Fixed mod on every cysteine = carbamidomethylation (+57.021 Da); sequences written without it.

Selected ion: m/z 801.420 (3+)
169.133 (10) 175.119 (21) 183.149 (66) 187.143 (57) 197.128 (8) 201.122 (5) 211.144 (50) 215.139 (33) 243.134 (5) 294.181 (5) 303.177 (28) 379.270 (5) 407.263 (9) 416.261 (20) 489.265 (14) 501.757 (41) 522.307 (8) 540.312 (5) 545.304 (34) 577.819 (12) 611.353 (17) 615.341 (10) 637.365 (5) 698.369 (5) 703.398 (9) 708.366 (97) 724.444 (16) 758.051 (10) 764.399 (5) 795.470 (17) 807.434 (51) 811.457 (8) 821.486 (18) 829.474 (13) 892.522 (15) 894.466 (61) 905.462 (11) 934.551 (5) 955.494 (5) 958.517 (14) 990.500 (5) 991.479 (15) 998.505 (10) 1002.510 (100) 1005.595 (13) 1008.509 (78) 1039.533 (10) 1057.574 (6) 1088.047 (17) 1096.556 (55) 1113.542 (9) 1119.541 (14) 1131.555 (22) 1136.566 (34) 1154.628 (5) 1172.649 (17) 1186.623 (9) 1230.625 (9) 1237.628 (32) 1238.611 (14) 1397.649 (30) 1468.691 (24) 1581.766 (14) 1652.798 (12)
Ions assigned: y1 +R = 175.119, y2 +Q = 303.177, y3 +I = 416.261, y4 +E = 545.304, y5 +Y = 708.366, y6 +V = 807.434, y7 +S = 894.466, y8 +N = 1008.509, y9 +Q = 1136.566, y11 +CT = 1397.649, y12 +A = 1468.691, y13 +L = 1581.766, y14 +A = 1652.798, y16^2 +TK[GG] = 998.505, y18^2 +PV = 1096.556, b2 +LP = 211.144, b4 +PV = 407.263, b7 +TK[GG]A = 821.486, y8-H2O = 990.500, y8-NH3 = 991.479, y9-NH3 = 1119.541, y18-NH3^2 = 1088.047, a2 = 183.149, a4 = 379.270, internal PV-CO = 169.133, internal PV = 197.128, internal VT = 201.122, internal EI-CO = 215.139, internal EI = 243.134, internal PPV = 294.181, internal PVTK[GG] = 540.312, internal PVTK[GG]A = 611.353, internal PPVTK[GG] = 637.365
Peptide: LPPVTK[GG]ALACTQNSVYEIQR (confidence 0.99)
PTMs: a diglycine remnant of ubiquitin on K6 | Molecular formula: C104H172N30O33S | Calculated monoisotopic mass: 2401.2424 Da | Matched intensity: 62% | Bonds covered: 15 of 19 | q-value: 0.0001 | Protein match: Maestro heat-like repeat-containing protein family member 1 (Mroh1, E0CZ22) | Protein positions: 1319-1338 | Organism: Mus musculus | Neutral mass: 2401.238 Da | Order not fixed by the main ion series: L1-P2, P3-V4, T5-K6, C10-T11

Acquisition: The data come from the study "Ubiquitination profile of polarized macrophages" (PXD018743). The sample comes from Mus musculus. Sample conditions: material: macrophages; treatment: lipopolysaccharide; extract: K-ε-GG ubiquitin remnant peptide enrichment. Digestion of the proteins employed trypsin. The instrument in this experiment was Q Exactive; ions were fragmented by HCD.